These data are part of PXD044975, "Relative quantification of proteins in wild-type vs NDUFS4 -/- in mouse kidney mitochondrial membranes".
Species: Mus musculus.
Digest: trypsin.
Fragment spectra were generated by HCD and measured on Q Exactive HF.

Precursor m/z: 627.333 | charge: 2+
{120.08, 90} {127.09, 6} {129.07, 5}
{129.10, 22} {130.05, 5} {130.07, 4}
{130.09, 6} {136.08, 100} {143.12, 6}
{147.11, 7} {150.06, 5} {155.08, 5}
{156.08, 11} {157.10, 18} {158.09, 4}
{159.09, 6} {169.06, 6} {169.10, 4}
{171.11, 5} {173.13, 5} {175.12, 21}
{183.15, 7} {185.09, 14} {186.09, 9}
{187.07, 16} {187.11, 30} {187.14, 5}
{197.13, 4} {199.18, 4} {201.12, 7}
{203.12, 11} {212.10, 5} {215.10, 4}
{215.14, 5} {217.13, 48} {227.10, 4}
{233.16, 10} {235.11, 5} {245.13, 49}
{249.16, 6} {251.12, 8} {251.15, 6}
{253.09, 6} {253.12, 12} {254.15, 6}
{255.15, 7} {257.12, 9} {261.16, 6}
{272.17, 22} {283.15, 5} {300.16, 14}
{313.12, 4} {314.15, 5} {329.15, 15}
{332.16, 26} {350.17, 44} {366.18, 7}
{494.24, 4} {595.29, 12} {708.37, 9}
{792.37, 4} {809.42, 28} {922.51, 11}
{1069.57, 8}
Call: SPFLTITSMTR (99%)
Modified residues: none
Theoretical neutral mass: 1252.6486 Da
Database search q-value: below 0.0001
Observed mass: 1252.651 Da
Specificity: one end was not made by the enzyme
Stretches of unproven order: S1-P2, S8-T10
Fragment annotation: 120.08 = imm(F), 809.42 = y7, 332.16 = b3, 175.12 = y1, 157.10 = a2, 185.09 = b2, 595.29 = y5, 922.51 = y8, 708.37 = y6, 1069.57 = y9, 314.15 = b3-H2O, 494.24 = y4, 158.09 = y1-NH3